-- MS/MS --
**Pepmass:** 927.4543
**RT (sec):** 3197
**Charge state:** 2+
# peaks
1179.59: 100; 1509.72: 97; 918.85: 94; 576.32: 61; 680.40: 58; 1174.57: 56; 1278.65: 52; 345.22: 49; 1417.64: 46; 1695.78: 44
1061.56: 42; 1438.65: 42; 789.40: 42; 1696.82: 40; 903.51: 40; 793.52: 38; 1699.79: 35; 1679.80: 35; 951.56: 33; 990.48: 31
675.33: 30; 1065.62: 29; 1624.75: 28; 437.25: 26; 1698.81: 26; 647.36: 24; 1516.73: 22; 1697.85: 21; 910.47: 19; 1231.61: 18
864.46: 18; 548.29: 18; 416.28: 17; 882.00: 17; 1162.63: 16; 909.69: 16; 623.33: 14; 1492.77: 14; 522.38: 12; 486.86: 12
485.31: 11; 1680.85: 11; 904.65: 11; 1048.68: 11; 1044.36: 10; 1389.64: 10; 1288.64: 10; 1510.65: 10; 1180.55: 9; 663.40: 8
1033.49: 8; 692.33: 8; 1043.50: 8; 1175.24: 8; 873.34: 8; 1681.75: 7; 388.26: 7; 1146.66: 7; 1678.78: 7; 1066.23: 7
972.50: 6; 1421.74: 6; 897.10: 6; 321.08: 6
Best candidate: [TMT6plex]-DAC[Carbamidomethyl]VNNSALGGEVYR (confidence 99%)
Molecular formula: C74[13C]4H125N22[15N]O27S | Mass error: -0.0 ppm | Share of listed intensity explained: 78% | Protein match: Protein Spindly (SPDL1, Q96EA4) | Species: Homo sapiens | Precursor neutral mass: 1852.894 Da | Order not fixed by the main ion series: none
Matched peaks: {"437.25": "y3", "623.33": "y5", "680.40": "y6", "793.52": "y7", "864.46": "y8", "951.56": "y9", "1065.62": "y10", "1179.59": "y11", "1278.65": "y12", "1438.65": "y13", "1509.72": "y14", "345.22": "b1", "416.28": "b2", "576.32": "b3", "675.33": "b4", "789.40": "b5", "903.51": "b6", "990.48": "b7", "1061.56": "b8", "1174.57": "b9", "1231.61": "b10", "1288.64": "b11", "1417.64": "b12", "1516.73": "b13", "1679.80": "b14", "321.08": "y2-NH3", "663.40": "y6-NH3", "1162.63": "y11-NH3", "1421.74": "y13-NH3", "1492.77": "y14-NH3", "972.50": "b7-H2O", "1043.50": "b8-H2O", "388.26": "a2", "647.36": "a4", "1033.49": "a8", "1146.66": "a9", "1389.64": "a12", "548.29": "a3 or y4-H2O", "918.85": "precursor-H2O++", "904.65": "b6 iso1", "1180.55": "y11 iso1", "1510.65": "y14 iso1", "1680.85": "b14 iso1"}

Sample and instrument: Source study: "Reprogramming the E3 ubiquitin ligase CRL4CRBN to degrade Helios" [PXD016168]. organism=Homo sapiens. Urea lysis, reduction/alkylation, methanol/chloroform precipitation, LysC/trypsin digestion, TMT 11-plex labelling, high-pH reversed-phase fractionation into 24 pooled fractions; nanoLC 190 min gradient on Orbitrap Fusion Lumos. The sample: run type: fraction series; strain: Jurkat; material: cells; health: T-cell acute lymphoblastic leukemia cell line; time: 4 hours; tmt channels: vehicle (DMSO) x3, ALV1 1 µM, ALV2 1 µM; fraction: 24. The digestion used trypsin. Peptides were fragmented with CID and the spectra were recorded on Orbitrap Fusion Lumos. Expect fragment mass errors of up to 0.5 m/z.